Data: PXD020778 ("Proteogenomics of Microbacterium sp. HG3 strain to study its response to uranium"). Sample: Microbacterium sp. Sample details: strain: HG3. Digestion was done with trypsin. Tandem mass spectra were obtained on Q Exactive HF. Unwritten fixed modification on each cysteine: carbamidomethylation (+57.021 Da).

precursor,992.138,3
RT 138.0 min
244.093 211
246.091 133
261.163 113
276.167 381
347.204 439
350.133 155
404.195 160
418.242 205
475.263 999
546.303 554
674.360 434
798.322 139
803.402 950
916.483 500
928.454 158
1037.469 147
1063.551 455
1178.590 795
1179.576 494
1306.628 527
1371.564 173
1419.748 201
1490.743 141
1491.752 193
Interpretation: ADYMGM[Oxidation]LGTVMNALALQDFLEQAGAATR, 55%; else ADYM[Oxidation]GMLGTVMNALALQDFLEQAGAATR, 35%; else ADYMGMLGTVM[Oxidation]NALALQDFLEQAGAATR, 5%
Observed mass: 2973.392 Da
Peaks accounted for (top candidate): 244.093 -> int QD, 246.091 -> int MN, 276.167 -> y2, 347.204 -> y3, 350.133 -> b3, 418.242 -> y4, 475.263 -> y5, 546.303 -> y6, 674.360 -> y7, 798.322 -> b7, 803.402 -> y8, 916.483 -> y9, 1063.551 -> y10, 1178.590 -> y11, 1306.628 -> y12, 1371.564 -> b13, 1419.748 -> y13, 1490.743 -> y14, 1491.752 -> y14 iso1